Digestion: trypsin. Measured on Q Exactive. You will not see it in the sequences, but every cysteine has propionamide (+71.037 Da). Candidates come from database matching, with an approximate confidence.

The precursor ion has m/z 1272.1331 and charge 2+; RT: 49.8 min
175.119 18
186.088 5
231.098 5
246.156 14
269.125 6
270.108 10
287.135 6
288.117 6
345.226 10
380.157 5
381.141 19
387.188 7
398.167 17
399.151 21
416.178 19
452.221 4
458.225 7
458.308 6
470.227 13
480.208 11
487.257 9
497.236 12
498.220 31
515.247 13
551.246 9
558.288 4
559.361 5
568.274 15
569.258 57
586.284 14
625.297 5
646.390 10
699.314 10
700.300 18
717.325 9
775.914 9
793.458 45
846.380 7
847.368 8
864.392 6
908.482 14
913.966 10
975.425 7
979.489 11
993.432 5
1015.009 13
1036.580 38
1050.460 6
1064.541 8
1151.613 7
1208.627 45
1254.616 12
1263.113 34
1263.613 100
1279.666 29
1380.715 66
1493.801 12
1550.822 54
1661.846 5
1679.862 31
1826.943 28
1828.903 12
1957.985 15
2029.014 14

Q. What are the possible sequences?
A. QGTEVAMFEGITAGDKDFSTLVAR - 99%

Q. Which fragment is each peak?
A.
m/z 175.119: y1+
m/z 186.088: b2+
m/z 231.098: int TE
m/z 246.156: y2+
m/z 269.125: b3-H2O+
m/z 270.108: b3-NH3+
m/z 287.135: b3+
m/z 288.117: int GTE
m/z 345.226: y3+
m/z 387.188: int GTEV
m/z 398.167: b4-H2O+
m/z 399.151: b4-NH3+
m/z 416.178: b4+
m/z 458.308: y4+
m/z 497.236: b5-H2O+
m/z 498.220: b5-NH3+
m/z 515.247: b5+
m/z 558.288: a6+
m/z 559.361: y5+
m/z 568.274: b6-H2O+
m/z 569.258: b6-NH3+
m/z 586.284: b6+
m/z 646.390: y6+
m/z 699.314: b7-H2O+
m/z 700.300: b7-NH3+
m/z 717.325: b7+
m/z 775.914: y15++
m/z 793.458: y7+
m/z 846.380: b8-H2O+
m/z 847.368: b8-NH3+
m/z 864.392: b8+
m/z 908.482: y8+
m/z 913.966: y17++
m/z 975.425: b9-H2O+
m/z 979.489: y18++
m/z 993.432: b9+
m/z 1015.009: y19++
m/z 1036.580: y9+
m/z 1050.460: b10+
m/z 1064.541: y20++
m/z 1151.613: y10+
m/z 1208.627: y11+
m/z 1263.113: parent-H2O++
m/z 1263.613: parent-NH3++
m/z 1279.666: y12+
m/z 1380.715: y13+
m/z 1493.801: y14+
m/z 1550.822: y15+
m/z 1661.846: y16-H2O+
m/z 1679.862: y16+
m/z 1826.943: y17+
m/z 1957.985: y18+
m/z 2029.014: y19+

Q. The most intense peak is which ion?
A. Ion: parent-NH3++. m/z: 1263.613. Corresponds to the whole peptide after loss of ammonia.